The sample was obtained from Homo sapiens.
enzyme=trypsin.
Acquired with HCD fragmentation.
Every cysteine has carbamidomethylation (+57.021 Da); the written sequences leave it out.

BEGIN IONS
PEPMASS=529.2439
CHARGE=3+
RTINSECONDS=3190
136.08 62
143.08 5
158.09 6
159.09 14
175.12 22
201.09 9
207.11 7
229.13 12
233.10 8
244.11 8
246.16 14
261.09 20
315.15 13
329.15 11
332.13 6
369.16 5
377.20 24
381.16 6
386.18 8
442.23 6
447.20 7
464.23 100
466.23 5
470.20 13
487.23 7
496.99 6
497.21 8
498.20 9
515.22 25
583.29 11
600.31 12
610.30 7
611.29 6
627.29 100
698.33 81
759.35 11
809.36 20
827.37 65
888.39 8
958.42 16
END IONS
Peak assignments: 175.12 y1; 246.16 y2; 377.20 y3; 464.23 y4; 627.29 y5; 698.33 y6; 827.37 y7; 958.42 y8; 244.11 b2; 315.15 b3; 386.18 b4; 515.22 b5; 759.35 b7; 888.39 b8; 158.09 y1-17; 229.13 y2-17; 447.20 y4-17; 809.36 y7-18; 497.21 b5-18; 610.30 b6-18; 487.23 a5; 143.08 int. AA; 201.09 int. AE; 233.10 int. ME-28; 261.09 int. ME; 329.15 int. GAAE; 332.13 int. MEA; 136.08 imm. Y; 159.09 imm. W
Assignment: WGAAEIMEAYSMAR
Confidence in the match: very high
Modified residues: none; Formula: C69H104N18O21S2; Calculated mass: 1584.7065 Da; Error: +2.1 ppm; Cleavages seen: 12 of 13